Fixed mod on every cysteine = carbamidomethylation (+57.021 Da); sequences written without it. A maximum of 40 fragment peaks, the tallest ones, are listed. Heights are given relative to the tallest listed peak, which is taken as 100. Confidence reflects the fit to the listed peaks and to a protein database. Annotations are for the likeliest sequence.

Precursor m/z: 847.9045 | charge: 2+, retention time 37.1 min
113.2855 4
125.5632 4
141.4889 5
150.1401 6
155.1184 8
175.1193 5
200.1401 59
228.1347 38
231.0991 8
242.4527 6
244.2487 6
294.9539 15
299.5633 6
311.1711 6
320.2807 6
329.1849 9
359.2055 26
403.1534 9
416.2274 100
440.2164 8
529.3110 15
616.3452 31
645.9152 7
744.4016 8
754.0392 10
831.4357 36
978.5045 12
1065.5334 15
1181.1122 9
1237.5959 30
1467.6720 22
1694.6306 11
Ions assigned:
y1 +R	175.12
y3 +PS	359.21
y4 +G	416.23
y5 +L	529.31
y6 +S	616.35
y7 +Q	744.40
y8 +S	831.44
y9 +F	978.50
y10 +S	1065.53
y12 +GD	1237.60
y14 +TE	1467.67
b2 +NI	228.13
b3 +T	329.18
b3-H2O	311.17
b4-H2O	440.22
a2	200.14
internal TE	231.10
Proposed sequence: NITEGDSFSQSLGPSR
Estimated probability: 99%
Modified residues: none
Chemical formula: C70H111N21O28
Monoisotopic mass: 1693.7907 Da
Mass error: +2.2 ppm
Share of listed intensity explained: 80%
Protein's organism: Homo sapiens
Order taken from the database: N1-I2, G5-D6, P14-S15

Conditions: The analysed material came from Homo sapiens. Fragmentation technique: HCD.